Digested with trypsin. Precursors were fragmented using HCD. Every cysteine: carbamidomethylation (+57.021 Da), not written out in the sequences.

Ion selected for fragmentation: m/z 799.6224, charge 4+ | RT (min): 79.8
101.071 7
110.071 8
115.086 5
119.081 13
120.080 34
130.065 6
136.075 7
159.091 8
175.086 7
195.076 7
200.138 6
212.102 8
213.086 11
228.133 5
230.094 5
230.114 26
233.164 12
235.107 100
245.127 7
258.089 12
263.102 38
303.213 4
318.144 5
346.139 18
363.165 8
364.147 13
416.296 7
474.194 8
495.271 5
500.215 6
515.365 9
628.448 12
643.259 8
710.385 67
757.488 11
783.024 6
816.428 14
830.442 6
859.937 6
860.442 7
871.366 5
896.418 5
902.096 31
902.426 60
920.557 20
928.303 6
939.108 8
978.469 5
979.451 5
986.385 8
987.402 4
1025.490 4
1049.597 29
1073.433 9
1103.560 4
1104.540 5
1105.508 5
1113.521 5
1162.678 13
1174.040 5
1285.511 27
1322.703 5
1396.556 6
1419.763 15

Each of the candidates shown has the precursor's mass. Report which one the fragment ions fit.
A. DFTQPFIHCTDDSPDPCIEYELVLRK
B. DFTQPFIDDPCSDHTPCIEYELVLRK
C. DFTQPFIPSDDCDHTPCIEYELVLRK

DFTQPFIHCTDDSPDPCIEYELVLRK, labeled A. In terms of matched b and y ions, the counts are 21 for A, 17 for B and 17 for C.

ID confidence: 0.99
Matched peaks:
| m/z | ion |
|---|---|
| 235.107 | a2 |
| 710.385 | y11 2+ |
| 902.426 | y22 3+ 13C |
| 263.102 | b2 |
| 120.080 | imm(F) |
| 902.096 | y22 3+ |
| 1049.597 | y8 |
| 230.114 | int TQ |
| 920.557 | y7 |
| 346.139 | b3-H2O |
| 1419.763 | y11 |
| 816.428 | y13 2+ |
| 364.147 | b3 |
| 1162.678 | y9 |
| 258.089 | int PC |
| 628.448 | y5 |
| 757.488 | y6 |
| 213.086 | int PD |
| 515.365 | y4 |
| 474.194 | b4-H2O |
| 110.071 | imm(H) |
| 212.102 | int TQ-H2O |
| 860.442 | y14 2+ 13C |
| 101.071 | imm(Q) |
| 136.075 | imm(Y) |
| 245.127 | int PF |
| 416.296 | y3 |
| 783.024 | y19 3+ |
| 500.215 | int PCIE |
| 859.937 | y14 2+ |
| 200.138 | y3-NH3 2+ |
| 495.271 | int PFIH |
| 1174.040 | y19 2+ |
| 230.094 | int PC-CO |
| 1322.703 | y10 |
| 1105.508 | y18 2+ |
| 978.469 | y24 3+ |
| 1025.490 | y17 2+ |
| 303.213 | y2 |